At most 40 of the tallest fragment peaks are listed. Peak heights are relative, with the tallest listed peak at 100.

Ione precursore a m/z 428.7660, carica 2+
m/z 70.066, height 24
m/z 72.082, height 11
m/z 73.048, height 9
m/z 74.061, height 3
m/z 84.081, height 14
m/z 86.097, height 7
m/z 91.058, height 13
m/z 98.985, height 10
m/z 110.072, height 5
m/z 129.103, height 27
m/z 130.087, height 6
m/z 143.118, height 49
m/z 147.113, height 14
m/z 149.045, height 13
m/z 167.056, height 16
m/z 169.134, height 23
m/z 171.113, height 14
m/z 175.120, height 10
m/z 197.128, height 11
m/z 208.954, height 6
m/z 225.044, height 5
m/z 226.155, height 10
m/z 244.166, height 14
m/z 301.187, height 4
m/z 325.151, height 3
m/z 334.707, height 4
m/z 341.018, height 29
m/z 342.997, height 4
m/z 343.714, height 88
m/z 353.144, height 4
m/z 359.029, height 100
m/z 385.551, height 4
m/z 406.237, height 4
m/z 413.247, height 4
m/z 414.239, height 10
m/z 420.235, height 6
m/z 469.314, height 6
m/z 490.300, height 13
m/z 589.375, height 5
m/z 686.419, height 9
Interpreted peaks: y1 +K 147.113, y4 +SQK 490.300, y6 +PV 686.419, y6++ 343.714, b2 +AV 171.113, y1-H2O 129.103, y1-NH3 130.087, y6-H2O++ 334.707, a2 143.118, immonium P 70.066, immonium V 72.082, immonium K-NH3 84.081
Hits:
1) AVPVSQKK - 95%
Mods: none
Theoretical neutral mass: 855.5178 Da
Precursor mass error: -0.4 ppm
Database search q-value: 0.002
Protein match: E3 ubiquitin-protein ligase MYCBP2 (Mycbp2, Q7TPH6)
Precursor neutral mass: 855.517 Da

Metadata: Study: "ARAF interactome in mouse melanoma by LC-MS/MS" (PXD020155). The sample was sourced from Mus musculus. Sample conditions: strain: NRAS-mutated mouse melanoma cells; material: cultured melanoma cells; medium: HAM F-12 with 10% fetal bovine serum; extract: anti-ARAF immunoprecipitation, on-bead tryptic digest. Protein digestion was performed with trypsin. Acquisition details: instrument Q Exactive HF-X, fragmentation HCD.